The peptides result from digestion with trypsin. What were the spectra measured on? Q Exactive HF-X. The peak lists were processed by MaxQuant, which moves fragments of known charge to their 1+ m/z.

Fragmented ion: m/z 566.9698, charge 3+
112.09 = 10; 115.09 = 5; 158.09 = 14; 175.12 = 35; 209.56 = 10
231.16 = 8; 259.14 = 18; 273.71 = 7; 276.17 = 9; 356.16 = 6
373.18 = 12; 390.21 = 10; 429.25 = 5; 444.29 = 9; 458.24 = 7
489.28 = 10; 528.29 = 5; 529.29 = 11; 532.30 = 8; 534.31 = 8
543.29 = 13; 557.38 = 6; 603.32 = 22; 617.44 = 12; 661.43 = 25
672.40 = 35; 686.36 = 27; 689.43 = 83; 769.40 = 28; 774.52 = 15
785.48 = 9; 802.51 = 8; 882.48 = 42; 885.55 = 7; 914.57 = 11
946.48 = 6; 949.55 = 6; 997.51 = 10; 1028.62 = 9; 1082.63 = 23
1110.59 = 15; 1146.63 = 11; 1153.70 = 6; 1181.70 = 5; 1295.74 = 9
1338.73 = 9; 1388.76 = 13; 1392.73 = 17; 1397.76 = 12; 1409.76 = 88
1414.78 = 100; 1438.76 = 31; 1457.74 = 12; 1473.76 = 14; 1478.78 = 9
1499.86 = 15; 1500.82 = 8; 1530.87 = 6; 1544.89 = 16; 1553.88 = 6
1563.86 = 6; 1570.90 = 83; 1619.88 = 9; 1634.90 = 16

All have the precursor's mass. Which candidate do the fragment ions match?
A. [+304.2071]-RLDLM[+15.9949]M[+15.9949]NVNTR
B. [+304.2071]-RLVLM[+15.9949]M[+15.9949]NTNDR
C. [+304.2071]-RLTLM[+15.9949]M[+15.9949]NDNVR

Answer: A ([+304.2071]-RLDLM[+15.9949]M[+15.9949]NVNTR). The counts of b and y ions that match are 9 for A, 4 for B and 2 for C.

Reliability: 99%
Matched peaks: y1 at 175.12, y2 at 276.17, y3 at 390.21, y4 at 489.28, y5 at 603.32, b1++ at 231.16, b3 at 689.43, b4 at 802.51, b5 at 949.55, y1-NH3 at 158.09, y2-NH3 at 259.14, y3-NH3 at 373.18, y6-CH4SO at 686.36, y8-CH4SO at 946.48, b2-NH3 at 557.38, b3-NH3 at 672.40, b4-NH3 at 785.48, b5-CH4SO at 885.55, b7-CH4SO at 1146.63, a3 at 661.43, a4 at 774.52, imm(R-NH3) at 112.09